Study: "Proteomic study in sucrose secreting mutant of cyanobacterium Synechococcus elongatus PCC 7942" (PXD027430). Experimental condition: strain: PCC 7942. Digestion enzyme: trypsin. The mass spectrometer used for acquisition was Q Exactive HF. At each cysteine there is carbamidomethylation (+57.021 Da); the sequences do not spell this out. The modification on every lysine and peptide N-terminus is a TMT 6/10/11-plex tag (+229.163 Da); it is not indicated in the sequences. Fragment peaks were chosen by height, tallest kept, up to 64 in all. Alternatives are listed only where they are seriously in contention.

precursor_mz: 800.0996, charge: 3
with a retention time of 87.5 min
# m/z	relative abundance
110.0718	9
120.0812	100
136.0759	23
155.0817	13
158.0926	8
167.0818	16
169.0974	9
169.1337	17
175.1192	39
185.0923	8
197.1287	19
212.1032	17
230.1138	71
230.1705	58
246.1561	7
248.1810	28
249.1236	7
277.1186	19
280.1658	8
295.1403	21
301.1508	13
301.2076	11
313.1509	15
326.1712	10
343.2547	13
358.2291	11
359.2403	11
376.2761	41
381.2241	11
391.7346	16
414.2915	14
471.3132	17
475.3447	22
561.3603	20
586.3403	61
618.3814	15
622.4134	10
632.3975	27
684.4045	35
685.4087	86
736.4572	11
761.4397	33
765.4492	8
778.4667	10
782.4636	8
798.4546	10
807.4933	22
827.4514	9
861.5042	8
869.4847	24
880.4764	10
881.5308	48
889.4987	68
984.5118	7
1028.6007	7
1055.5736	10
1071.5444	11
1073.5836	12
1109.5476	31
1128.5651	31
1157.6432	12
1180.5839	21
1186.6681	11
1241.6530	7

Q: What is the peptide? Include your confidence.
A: QIDVPVFELGSDANPVEIAR
Assignment confidence: firm

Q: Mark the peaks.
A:
120.08 imm F
158.09 y1-NH3
175.12 y1
230.17 tag ion
246.16 y2
326.17 int PVE
358.23 b1
359.24 y3
471.31 b2
586.34 b3
684.40 y6
685.41 b4
782.46 b5
798.45 y7
869.48 y8
881.53 b6
984.51 y9
1028.60 b7
1071.54 y10
1128.57 y11
1157.64 b8
1241.65 y12
Likely co-fragmented peptide: LQFFDNDAPNTVANFVK (3+, m/z 800.10): y1 376.28, y2 475.34, b3 618.38, y3 622.41, y4 736.46, b4 765.45, y5 807.49, b5 880.48, b7 1109.55, b8 1180.58